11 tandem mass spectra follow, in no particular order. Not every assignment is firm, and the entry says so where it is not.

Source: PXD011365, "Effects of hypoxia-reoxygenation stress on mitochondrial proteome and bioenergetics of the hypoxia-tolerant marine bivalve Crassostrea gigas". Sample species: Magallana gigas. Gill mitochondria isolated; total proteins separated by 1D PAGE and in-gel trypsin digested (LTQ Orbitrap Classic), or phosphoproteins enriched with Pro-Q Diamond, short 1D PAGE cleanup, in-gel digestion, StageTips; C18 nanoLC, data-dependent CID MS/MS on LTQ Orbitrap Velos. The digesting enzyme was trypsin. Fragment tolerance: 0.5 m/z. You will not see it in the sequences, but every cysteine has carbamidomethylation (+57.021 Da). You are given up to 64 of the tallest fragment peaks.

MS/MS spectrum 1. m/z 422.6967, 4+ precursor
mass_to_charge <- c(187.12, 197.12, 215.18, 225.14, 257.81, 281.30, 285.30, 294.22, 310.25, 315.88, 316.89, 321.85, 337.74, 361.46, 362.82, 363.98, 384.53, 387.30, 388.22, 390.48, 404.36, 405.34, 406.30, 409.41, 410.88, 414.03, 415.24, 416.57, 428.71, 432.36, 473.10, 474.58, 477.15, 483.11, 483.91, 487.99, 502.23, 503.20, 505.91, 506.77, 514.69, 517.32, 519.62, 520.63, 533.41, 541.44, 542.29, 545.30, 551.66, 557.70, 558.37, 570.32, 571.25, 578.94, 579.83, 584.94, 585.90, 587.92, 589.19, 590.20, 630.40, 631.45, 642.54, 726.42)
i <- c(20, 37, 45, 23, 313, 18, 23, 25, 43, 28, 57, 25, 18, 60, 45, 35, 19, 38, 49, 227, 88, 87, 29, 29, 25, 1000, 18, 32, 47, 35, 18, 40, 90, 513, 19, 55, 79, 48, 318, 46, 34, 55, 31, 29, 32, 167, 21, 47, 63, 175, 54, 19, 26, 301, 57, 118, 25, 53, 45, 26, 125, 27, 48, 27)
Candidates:
#1 QLYDSAFHPDTHEK 90%
Calculated monoisotopic mass: 1686.7638 Da
Cleavages seen: 6 of 13
Observed mass: 1686.758 Da
Residues the ladder does not order: Q1-L2, Y3-D4, F7-H8, P9-D10, T11-K14
Assignments:
y4++	257.81
y10+++	390.48
b7-H2O++	404.36
y12-H2O+++	477.15
y12+++	483.11
y8++	505.91
y9++	541.44
b10-H2O++	578.94
y10++	584.94
y6	726.42

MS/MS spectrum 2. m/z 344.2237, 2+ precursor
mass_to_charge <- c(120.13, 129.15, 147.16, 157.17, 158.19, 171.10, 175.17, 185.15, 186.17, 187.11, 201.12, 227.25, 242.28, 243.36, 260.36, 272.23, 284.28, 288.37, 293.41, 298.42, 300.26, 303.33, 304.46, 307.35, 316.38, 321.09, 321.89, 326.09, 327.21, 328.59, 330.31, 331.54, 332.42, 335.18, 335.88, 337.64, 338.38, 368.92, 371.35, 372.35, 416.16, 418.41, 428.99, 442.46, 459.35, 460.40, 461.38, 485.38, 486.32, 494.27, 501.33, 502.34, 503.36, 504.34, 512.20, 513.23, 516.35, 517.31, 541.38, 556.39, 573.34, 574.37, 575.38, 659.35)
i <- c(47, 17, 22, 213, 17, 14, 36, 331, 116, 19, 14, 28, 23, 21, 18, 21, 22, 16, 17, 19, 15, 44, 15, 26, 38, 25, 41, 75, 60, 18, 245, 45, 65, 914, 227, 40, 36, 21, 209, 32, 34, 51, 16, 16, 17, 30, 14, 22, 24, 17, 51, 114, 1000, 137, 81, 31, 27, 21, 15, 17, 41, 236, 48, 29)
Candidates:
#1 LASLGVK 90%
Calculated monoisotopic mass: 686.4327 Da
Cleavages seen: 5 of 6
Observed mass: 686.433 Da
Residues the ladder does not order: G5-V6
Assignments:
y1	147.16
a2	157.17
b2	185.15
b3	272.23
y3	303.33
prec-H2O++	335.18
y5-H2O	485.38
y5-NH3	486.32
y5	503.36
y5 M+1	504.34
y6	574.37
y6 M+1	575.38

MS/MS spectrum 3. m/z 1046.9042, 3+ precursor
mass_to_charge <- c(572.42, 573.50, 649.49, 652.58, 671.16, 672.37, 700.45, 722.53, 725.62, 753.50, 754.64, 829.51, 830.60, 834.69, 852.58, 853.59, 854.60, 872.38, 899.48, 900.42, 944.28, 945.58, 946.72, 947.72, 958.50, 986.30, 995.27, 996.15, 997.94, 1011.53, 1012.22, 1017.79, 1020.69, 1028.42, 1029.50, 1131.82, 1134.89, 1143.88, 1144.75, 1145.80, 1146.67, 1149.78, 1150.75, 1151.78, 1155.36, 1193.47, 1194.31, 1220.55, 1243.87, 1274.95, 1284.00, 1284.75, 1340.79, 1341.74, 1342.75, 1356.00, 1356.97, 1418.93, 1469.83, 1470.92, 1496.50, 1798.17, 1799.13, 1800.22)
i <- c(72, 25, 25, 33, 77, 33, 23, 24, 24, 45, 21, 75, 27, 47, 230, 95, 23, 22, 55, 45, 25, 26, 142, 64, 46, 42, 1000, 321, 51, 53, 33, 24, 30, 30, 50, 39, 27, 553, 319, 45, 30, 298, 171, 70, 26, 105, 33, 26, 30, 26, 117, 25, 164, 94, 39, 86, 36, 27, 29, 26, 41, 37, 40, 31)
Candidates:
#1 ISKVPEVVPVTPPPVEEPVVSEEQPATGVK at M+1 90%
Calculated monoisotopic mass: 3136.6907 Da
Cleavages seen: 13 of 29
Observed mass: 3137.691 Da (M+1 peak)
Residues the ladder does not order: I1-V4, P5-V7, P9-T11, P13-E16, V19-S21, P25-V29
Assignments:
y6	572.42
y6 M+1	573.50
y7	700.45
b7	753.50
b7 M+1	754.64
y8	829.51
y8 M+1	830.60
b8	852.58
b8 M+1	853.59
b17++	899.48
y18++	946.72
y9	958.50
y19++	995.27
a10	1020.69
b11-H2O	1131.82
y22++	1143.88
b11	1149.78
b11 M+1	1150.75
b22++	1155.36
y23++	1193.47
y12	1243.87
b24++	1284.00
y13	1340.79
y13 M+1	1341.74
y26++	1356.00
y14	1469.83
y14 M+1	1470.92
b29++	1496.50
b17	1798.17
b17 M+1	1799.13

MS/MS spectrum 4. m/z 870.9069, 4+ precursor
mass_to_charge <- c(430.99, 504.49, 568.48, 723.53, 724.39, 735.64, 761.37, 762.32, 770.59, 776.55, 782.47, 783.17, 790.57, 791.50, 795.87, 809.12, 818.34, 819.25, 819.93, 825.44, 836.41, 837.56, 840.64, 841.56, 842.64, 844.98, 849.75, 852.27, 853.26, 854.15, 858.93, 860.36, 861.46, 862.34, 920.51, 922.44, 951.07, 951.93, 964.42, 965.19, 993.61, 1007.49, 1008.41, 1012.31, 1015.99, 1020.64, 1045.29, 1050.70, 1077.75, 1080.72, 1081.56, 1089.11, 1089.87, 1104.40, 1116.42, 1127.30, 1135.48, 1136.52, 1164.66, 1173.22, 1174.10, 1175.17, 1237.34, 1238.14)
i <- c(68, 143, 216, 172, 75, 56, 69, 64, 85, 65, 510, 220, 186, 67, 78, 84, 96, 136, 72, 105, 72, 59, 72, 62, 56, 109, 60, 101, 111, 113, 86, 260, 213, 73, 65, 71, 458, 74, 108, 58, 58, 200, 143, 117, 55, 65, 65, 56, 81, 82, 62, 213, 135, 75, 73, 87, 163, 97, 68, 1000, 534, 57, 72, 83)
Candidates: none found
Observed mass: 3479.598 Da

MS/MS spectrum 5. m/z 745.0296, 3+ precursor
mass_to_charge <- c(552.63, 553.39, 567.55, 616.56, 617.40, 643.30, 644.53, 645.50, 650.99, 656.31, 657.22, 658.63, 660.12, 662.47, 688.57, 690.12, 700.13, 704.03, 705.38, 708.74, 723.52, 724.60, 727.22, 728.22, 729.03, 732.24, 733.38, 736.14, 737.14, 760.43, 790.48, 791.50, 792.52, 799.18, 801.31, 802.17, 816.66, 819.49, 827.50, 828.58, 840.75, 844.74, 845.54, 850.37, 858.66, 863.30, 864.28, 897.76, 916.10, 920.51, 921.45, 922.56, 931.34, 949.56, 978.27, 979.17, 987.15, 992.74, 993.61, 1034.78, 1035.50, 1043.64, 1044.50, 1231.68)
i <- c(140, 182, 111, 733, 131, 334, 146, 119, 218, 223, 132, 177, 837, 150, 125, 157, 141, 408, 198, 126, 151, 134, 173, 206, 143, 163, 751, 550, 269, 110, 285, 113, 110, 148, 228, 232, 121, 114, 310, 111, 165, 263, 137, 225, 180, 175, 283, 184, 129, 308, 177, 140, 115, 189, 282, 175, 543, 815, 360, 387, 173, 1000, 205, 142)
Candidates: no confident match
Observed mass: 2232.067 Da

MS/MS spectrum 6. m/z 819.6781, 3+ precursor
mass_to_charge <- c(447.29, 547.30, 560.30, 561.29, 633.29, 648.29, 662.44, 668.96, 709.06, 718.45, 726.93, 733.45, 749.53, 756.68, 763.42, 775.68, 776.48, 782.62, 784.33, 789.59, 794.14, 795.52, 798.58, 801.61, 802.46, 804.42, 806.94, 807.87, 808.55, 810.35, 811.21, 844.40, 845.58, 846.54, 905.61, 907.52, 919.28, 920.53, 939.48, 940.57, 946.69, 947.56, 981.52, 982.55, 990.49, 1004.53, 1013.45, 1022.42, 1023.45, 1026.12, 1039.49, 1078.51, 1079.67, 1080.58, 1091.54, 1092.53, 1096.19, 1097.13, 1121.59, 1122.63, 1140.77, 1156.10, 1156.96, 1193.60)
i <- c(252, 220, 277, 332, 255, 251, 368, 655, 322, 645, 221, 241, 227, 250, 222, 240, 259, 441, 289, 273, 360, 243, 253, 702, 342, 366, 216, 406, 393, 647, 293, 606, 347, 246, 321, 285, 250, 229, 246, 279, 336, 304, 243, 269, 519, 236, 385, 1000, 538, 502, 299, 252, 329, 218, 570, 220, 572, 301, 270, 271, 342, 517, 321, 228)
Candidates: unassigned
Observed mass: 2456.012 Da

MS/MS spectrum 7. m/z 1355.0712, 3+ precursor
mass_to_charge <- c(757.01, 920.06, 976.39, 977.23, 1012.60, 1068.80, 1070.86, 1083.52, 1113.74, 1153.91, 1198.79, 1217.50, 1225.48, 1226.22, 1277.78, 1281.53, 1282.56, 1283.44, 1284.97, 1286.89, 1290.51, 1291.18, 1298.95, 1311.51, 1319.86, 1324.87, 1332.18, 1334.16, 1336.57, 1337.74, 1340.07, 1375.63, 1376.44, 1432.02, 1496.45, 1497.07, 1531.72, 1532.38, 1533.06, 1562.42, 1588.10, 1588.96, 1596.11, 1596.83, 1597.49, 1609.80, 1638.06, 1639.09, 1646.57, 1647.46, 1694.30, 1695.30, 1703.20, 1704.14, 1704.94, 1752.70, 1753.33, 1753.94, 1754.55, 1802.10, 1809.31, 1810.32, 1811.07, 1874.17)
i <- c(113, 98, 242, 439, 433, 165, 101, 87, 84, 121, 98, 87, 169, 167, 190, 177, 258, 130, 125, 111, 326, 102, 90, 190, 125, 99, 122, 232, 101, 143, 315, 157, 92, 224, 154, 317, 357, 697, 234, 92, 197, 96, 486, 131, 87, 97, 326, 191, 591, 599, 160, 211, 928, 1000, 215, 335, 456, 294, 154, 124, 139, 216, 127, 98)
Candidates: unknown
Observed mass: 4062.192 Da

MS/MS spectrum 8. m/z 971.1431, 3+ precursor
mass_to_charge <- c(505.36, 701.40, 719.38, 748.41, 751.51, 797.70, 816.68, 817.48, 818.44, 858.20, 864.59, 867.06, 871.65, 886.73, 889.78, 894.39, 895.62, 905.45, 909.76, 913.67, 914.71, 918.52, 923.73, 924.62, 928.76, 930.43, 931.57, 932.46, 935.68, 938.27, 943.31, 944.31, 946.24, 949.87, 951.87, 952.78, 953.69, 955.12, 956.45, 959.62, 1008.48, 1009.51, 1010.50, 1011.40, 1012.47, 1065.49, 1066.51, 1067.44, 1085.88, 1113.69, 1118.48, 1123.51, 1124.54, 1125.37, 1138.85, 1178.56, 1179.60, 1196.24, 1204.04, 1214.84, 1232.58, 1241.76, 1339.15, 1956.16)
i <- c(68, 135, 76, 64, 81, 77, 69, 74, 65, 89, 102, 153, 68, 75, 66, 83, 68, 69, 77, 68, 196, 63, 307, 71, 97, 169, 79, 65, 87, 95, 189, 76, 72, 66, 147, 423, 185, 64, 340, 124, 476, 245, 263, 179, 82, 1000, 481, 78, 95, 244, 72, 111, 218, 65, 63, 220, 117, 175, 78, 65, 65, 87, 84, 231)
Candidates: no peptide assigned
Observed mass: 2910.407 Da

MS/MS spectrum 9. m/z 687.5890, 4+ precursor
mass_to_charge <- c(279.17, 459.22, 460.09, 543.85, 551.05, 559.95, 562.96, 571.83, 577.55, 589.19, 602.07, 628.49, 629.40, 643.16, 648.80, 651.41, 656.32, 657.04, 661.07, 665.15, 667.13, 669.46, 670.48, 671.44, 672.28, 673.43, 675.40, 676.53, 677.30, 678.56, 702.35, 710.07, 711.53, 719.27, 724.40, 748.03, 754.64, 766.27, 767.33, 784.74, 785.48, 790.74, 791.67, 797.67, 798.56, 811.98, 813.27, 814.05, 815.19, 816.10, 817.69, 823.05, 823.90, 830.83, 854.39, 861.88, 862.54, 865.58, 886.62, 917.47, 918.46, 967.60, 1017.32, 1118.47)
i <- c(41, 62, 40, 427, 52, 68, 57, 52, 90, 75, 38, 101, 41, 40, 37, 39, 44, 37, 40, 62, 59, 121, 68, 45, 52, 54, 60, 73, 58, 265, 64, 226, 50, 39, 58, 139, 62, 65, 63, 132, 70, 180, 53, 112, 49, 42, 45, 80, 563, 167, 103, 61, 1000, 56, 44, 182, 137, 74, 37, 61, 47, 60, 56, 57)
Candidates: not identified
Observed mass: 2746.327 Da

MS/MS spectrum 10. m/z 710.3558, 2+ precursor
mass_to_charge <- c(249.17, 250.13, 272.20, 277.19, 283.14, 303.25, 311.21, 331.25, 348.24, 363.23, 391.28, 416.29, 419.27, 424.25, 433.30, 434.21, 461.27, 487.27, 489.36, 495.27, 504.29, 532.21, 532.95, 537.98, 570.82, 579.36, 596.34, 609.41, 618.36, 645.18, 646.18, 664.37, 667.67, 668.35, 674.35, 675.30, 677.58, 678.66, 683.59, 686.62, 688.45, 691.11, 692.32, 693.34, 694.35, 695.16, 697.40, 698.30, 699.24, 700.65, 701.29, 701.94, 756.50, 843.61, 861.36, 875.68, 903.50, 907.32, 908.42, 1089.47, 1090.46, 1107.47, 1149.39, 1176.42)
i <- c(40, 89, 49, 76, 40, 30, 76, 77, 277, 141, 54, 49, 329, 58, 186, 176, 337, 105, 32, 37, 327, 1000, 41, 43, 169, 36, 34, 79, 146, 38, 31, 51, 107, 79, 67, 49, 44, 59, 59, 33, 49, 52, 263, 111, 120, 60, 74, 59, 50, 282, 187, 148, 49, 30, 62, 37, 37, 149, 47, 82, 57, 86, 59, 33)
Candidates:
#1 AIQSLNEEGFSPK 75%
Observed mass: 1418.697 Da
Assignments:
y3	331.25
y4-NH3	461.27
b5-H2O	495.27
y11++	618.36
y6	664.37
prec-H2O++	701.29
b7	756.50
y8	907.32
y8 M+1	908.42
b10	1089.47
y10	1107.47
b11	1176.42

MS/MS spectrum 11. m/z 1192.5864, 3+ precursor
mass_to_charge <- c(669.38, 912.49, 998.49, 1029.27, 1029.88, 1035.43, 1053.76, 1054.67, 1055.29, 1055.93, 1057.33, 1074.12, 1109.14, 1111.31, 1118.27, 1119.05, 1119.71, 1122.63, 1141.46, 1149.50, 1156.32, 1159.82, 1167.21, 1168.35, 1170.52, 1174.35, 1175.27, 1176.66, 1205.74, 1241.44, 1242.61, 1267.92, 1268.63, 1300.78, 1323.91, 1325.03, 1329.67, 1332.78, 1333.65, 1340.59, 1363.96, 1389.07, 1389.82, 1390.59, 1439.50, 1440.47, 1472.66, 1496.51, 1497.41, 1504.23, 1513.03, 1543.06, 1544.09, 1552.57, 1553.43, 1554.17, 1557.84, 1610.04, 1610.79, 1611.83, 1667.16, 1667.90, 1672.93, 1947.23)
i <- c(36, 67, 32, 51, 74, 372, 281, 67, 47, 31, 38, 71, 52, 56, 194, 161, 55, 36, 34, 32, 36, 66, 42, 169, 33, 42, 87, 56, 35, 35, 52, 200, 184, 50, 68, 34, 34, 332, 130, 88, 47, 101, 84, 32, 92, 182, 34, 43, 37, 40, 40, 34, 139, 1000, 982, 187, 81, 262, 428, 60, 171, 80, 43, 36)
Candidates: no peptide assigned
Observed mass: 3574.737 Da